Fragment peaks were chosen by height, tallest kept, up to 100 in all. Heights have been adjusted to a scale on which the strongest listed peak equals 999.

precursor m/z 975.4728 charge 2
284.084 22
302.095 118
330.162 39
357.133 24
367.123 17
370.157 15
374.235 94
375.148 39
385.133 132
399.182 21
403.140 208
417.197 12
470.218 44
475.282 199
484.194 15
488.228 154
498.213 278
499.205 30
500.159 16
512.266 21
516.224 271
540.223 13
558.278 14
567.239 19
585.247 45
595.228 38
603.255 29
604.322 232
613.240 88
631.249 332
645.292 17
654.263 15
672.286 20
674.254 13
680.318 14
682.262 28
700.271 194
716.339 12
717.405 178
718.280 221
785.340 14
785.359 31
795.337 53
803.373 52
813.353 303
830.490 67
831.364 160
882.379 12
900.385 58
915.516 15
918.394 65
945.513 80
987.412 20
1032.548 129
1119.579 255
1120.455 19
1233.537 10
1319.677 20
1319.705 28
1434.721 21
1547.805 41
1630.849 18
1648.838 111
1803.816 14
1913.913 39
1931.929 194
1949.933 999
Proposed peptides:
  N(+0.98)GETLDSISSN(+0.98)LLETNLK, 0.99
Modifications: deamidation on N1 and deamidation on N11; Monoisotopic mass: 1948.9477 Da; Precursor error: -8.5 ppm; Backbone bonds with an ion: 14 of 17; From protein: Laccase BP76 (A0A0S3AND7)
Interpreted peaks:
1949.93  prec
631.25  b(6)
813.35  b(8)-H2O
498.21  b(5)-H2O
516.22  b(5)
1119.58  y(10)
604.32  y(5)
718.28  b(7)
403.14  b(4)
475.28  y(4)
700.27  b(7)-H2O
717.41  y(6)
831.36  b(8)
488.23  a(5)
385.13  b(4)-H2O
1032.55  y(9)
302.10  b(3)
1648.84  y(15)
374.24  y(3)
613.24  b(6)-H2O
945.51  y(8)
830.49  y(7)
918.39  b(9)
900.39  b(9)-H2O
803.37  a(8)
1547.81  y(14)
330.16  int. TLD
375.15  a(4)
603.26  a(6)
284.08  b(3)-H2O
1434.72  y(13)
987.41  b(10)-H2O
1319.68  y(12)
1120.46  b(11)
1630.85  y(15)-H2O
1803.82  b(17)
417.20  int. TLDS
1233.54  b(12)

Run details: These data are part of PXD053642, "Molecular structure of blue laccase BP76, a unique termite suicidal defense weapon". Source species: Neocapritermes taracua. Sample conditions: material: purified blue laccase BP76 protein; extract: LysC and trypsin digest. The peptides come from proteins digested with trypsin. Measurements were performed with timsTOF SCP as the instrument.